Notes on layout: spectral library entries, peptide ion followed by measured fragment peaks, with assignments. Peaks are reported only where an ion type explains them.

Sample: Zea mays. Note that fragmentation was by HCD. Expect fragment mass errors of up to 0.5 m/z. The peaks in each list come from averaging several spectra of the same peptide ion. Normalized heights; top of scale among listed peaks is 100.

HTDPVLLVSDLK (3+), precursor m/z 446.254
[239.1 41] "b2"
[336.1 23] "b3-H2O"
[451.1 52] "b4"
[452.1 13] "b4 M+1"
[462.2 69] "y4"
[522.2 28] "a5"
[550.2 100] "b5"
[561.3 77] "y5"
[562.3 26] "y5 M+1"
[674.4 59] "y6"
[787.4 25] "y7"
[788.4 13] "y7 M+1"
Probability correct: 99%

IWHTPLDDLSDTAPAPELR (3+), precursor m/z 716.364
[159.1 4] "immonium W"
[175.2 7] "y1"
[257.9 5] "y4++"
[288.3 11] "y2"
[341.8 9] "y6++"
[437.3 6] "b3"
[490.0 6] "b8++"
[497.4 5] "y4-NH3"
[514.4 17] "y4"
[538.4 8] "b4"
[546.5 3] "b9++"
[647.6 5] "b11++"
[682.5 100] "y6"
[683.5 25] "y6 M+1"
[700.5 4] "y13++"
[753.5 11] "y7"
[754.5 3] "y7 M+1"
[854.6 8] "y8"
[960.6 4] "b8-H2O"
[969.6 5] "y9"
[978.6 13] "b8"
[979.6 6] "b8 M+1"
[1056.6 4] "y10"
[1091.6 6] "b9"
Probability correct: 99%